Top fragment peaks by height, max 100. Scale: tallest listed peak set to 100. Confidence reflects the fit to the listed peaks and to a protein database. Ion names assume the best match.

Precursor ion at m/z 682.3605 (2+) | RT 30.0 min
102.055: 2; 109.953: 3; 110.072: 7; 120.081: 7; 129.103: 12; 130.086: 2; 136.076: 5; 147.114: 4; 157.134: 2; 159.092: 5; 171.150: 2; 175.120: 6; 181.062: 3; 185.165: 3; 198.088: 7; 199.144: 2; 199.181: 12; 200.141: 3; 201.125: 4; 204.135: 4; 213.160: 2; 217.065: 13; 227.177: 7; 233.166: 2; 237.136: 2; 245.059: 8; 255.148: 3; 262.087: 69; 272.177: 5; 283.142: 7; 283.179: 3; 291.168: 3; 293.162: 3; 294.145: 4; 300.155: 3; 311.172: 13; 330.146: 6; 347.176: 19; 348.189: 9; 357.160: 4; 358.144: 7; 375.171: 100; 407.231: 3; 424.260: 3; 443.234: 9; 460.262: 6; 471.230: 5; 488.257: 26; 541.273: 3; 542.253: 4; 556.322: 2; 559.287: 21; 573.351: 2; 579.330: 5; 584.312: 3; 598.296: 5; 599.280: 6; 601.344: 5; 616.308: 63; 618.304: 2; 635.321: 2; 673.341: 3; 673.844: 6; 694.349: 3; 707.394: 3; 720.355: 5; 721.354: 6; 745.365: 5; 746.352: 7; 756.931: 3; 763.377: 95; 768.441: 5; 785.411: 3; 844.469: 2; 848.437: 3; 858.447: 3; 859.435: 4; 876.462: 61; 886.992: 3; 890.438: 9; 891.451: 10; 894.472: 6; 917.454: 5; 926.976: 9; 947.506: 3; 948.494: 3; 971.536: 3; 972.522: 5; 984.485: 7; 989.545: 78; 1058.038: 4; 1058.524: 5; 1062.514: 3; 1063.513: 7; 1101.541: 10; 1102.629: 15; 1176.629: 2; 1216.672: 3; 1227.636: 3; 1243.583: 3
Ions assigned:
120.081 → Imm-F
129.103 → y1-18
130.086 → y1-17
147.114 → y1
198.088 → b2-64
199.181 → int. IL-28
204.135 → y2
227.177 → int. IL
245.059 → b2-17
262.087 → b2
291.168 → y3
311.172 → b3-64
347.176 → a3
348.189 → y4
357.160 → b3-18
358.144 → b3-17
375.171 → b3
424.260 → b4-64
460.262 → a4
471.230 → b4-17
488.257 → b4
541.273 → y6-18
559.287 → y6
584.312 → b5-17
598.296 → y7-18
599.280 → y7-17
601.344 → b5
616.308 → y7
673.844 → precursor-17^2
745.365 → y8-18
746.352 → y8-17
763.377 → y8
858.447 → y9-18
859.435 → y9-17
876.462 → y9
971.536 → y10-18
972.522 → y10-17
989.545 → y10
1102.629 → y11
1216.672 → y12
Putative peptide: M[Oxidation]NILIFGPNGSGK (firm)
PTMs: oxidation on M1
Formula: C60H98N16O18S
Theoretical neutral mass: 1362.6966 Da
Mass error: +7.2 ppm
Share of listed intensity explained: 74%
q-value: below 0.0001
Organism: Nitratidesulfovibrio vulgaris
Precursor neutral mass: 1362.706 Da

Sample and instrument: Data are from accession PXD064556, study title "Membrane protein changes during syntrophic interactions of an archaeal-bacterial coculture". Species in the dataset: Nitratidesulfovibrio vulgaris str. Hildenborough and Methanococcus maripaludis S2. Recorded for this sample: material: whole cells; medium: CCMA medium, anaerobic, 37 °C; time: stationary phase. Cleavage enzyme: trypsin. The instrument was Orbitrap Exploris 480, and the fragmentation method was HCD.